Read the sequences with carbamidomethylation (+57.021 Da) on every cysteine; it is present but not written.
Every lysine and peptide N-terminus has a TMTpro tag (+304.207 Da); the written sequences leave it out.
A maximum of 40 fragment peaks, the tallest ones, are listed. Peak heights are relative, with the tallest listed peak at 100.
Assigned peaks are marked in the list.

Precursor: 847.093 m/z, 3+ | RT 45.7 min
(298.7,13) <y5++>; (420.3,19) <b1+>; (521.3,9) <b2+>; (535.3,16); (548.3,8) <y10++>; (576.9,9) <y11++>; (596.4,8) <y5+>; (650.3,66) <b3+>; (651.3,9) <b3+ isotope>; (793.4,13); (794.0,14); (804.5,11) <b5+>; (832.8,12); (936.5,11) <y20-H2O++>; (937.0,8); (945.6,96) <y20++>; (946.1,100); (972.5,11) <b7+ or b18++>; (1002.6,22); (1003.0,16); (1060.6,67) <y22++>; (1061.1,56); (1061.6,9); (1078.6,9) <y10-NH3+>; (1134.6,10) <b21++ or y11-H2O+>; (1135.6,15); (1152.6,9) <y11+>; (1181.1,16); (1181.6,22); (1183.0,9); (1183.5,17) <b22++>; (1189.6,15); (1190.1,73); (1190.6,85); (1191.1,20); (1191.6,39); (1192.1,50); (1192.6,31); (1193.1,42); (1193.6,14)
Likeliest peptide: DTEPGPASGGTLGPSGEEAPRPR
Match confidence: 90%
Other contenders: none found
Modifications: only the fixed ones; Formula: C100[13C]7H172N30[15N]2O39; Backbone bonds with an ion: 8 of 22; Measured neutral mass: 2538.257 Da; Order taken from the database: P4-G5, P6-L12, P14-E18, A19-P22

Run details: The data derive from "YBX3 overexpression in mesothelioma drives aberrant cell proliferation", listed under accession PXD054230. Organism: Homo sapiens. Enzyme used for proteolysis: trypsin. Fragmentation was carried out by CID, with Orbitrap Fusion Lumos as the instrument. The fragment scans are low resolution (about ±0.5 m/z).